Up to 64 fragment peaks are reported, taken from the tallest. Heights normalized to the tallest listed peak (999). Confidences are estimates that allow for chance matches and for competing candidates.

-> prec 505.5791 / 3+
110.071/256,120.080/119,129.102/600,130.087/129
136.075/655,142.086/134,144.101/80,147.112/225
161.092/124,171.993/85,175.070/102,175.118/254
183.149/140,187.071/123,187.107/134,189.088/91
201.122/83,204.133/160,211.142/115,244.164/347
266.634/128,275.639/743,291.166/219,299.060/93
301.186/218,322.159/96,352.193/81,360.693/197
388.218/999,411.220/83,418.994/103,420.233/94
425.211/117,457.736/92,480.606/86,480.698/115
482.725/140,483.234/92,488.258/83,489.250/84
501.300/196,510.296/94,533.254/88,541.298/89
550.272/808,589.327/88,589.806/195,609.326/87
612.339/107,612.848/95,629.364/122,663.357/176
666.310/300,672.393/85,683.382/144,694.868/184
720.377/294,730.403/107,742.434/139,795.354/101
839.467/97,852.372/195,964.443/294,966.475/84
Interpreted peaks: {"388.218": "y4", "550.272": "b4", "275.639": "b4++", "136.075": "imm(Y)", "129.102": "y1-H2O", "666.310": "y6", "720.377": "b6", "964.443": "b8", "110.071": "imm(H)", "147.112": "y1", "291.166": "y3", "360.693": "b6++", "852.372": "y8", "663.357": "b5", "204.133": "y2", "482.725": "b8++", "187.107": "y2-NH3", "130.087": "y1-NH3", "266.634": "b4-H2O++", "187.071": "internal GE", "425.211": "b7++", "795.354": "y7", "322.159": "b2", "483.234": "y9++", "533.254": "b4-NH3"}
Hits:
1. (fo)-HRLDLGEDYPSGK (prob. 0.85)
2. something unlisted (prob. 0.15)
Mods: formylation on the N-terminus | Formula: C65H99N19O23 | Theoretical neutral mass: 1513.7161 Da | Explained intensity: 61% | Bonds covered: 10 of 12 | Protein match: ATP-dependent RNA helicase DHX15 (DHX15, O43143) | Protein positions: 5-17 | Protein's organism: Homo sapiens | Measured neutral mass: 1513.715 Da

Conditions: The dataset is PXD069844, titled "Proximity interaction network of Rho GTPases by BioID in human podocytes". The sample was prepared from Homo sapiens. Conditions of this sample: material: immortalized podocytes, streptavidin pulldown; treatment: BioID bait Cdc42; genotype: wild type. Enzymatic digestion was performed using trypsin. Acquisition was done on Orbitrap Fusion.